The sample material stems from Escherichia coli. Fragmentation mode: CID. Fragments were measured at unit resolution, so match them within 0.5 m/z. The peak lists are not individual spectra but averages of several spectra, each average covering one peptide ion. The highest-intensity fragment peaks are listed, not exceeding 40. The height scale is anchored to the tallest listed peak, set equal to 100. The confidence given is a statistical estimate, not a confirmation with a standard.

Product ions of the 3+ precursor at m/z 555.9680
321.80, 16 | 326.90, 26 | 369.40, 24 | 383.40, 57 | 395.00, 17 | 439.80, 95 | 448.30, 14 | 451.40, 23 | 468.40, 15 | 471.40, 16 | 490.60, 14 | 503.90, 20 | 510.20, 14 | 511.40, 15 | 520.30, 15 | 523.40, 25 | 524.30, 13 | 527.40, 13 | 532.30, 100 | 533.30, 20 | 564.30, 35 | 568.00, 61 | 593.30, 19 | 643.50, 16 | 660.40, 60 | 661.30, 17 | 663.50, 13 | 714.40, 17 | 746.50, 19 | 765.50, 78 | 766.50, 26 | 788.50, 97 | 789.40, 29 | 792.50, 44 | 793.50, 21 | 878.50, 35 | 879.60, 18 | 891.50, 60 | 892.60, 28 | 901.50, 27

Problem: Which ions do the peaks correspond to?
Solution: 532.30 -> y4, 660.40 -> y5, 788.50 -> y6, 901.50 -> y7, 451.40 -> y7^2+, 326.90 -> b6^2+, 383.40 -> b7^2+, 878.50 -> b8, 439.80 -> b8^2+, 503.90 -> b9^2+, 568.00 -> b10^2+, 746.50 -> b13^2+, 533.30 -> y4 iso1, 661.30 -> y5 iso1, 789.40 -> y6 iso1, 879.60 -> b8 iso1

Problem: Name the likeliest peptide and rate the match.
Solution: HVFGNPLIQQPLM(+15.99)R (prob. 99%)

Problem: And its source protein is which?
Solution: Putative acyl-CoA dehydrogenase AidB (aidB, P33224), residues 325 to 338.

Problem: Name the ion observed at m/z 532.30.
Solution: The ion observed at m/z 532.30 is y4. It represents the last 4 residues (PLMR), charge 1+.